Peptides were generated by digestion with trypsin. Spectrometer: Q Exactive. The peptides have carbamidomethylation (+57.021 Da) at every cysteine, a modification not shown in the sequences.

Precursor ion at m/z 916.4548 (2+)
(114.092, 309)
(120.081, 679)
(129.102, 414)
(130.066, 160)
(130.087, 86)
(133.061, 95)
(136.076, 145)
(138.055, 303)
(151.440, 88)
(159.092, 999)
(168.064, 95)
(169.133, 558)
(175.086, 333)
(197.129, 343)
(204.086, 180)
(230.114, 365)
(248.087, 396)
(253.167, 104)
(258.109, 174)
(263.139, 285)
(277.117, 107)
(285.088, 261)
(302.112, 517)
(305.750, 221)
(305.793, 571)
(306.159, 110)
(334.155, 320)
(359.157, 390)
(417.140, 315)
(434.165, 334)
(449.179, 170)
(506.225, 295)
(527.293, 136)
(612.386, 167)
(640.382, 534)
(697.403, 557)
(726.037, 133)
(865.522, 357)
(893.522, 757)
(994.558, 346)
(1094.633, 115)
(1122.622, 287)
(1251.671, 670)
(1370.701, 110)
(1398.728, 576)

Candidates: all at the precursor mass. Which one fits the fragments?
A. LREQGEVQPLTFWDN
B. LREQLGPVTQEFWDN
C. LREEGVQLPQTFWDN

B
Matches among the b and y ions: 6 for A, 11 for B and 5 for C.

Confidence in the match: very strong, 99%
Matched peaks: 159.092: Imm-W, 893.522: b8, 120.081: Imm-F, 1251.671: b11, 1398.728: b12, 169.133: PV-CO internal, 697.403: b6, 640.382: b5, 302.112: WD internal, 248.087: y2, 359.157: TQE internal, 230.114: TQ internal, 865.522: a8, 994.558: b9, 197.129: PV internal, 434.165: y3, 334.155: FW internal, 417.140: y3-NH3, 506.225: TQEF internal, 1122.622: b10, 258.109: EQ internal, 449.179: FWD internal, 612.386: a5, 527.293: b4, 1094.633: a10, 306.159: FW-CO internal, 277.117: EF internal, 253.167: b2-NH3, 133.061: y1